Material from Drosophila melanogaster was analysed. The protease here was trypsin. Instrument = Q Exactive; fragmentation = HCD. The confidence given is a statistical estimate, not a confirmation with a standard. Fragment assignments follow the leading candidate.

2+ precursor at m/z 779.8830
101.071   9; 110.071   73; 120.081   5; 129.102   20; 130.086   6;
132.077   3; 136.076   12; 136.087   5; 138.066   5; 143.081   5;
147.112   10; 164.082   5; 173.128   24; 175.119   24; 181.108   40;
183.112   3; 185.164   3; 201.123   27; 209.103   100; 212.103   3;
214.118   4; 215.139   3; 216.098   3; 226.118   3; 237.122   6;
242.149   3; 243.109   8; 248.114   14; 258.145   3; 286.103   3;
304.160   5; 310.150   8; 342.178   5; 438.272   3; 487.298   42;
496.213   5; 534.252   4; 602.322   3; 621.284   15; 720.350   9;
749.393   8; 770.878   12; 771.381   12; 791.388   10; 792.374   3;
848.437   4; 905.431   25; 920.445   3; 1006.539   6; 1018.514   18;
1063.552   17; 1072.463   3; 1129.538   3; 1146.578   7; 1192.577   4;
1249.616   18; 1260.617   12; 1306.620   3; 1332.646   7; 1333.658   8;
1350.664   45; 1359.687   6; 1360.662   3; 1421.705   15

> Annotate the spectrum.
175.119	y1 +R
487.298	y5
602.322	y6 +D
749.393	y7 +F
1006.539	y10 +GTV
1063.552	y11 +G
1249.616	y13 +GE
1350.664	y14 +T
1421.705	y15 +A
209.103	b2 +HA
310.150	b3 +T
496.213	b5 +GE
1072.463	b11
1332.646	y14-H2O
181.108	a2
770.878	precursor-H2O^2
173.128	internal TV-CO
183.112	internal TV-H2O
201.123	internal TV
216.098	internal GGT
242.149	internal AGL
258.145	internal GTV
110.071	immonium H
120.081	immonium F
771.381	precursor-H2O^2 isotope
1333.658	y14-H2O isotope

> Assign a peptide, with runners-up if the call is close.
{"HATGEGGTVFDAGLAR": "99%"}

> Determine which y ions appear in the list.
y1, y5, y6, y7, y10, y11, y13, y14 and y15.

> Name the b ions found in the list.
b2, b3, b5 and b11.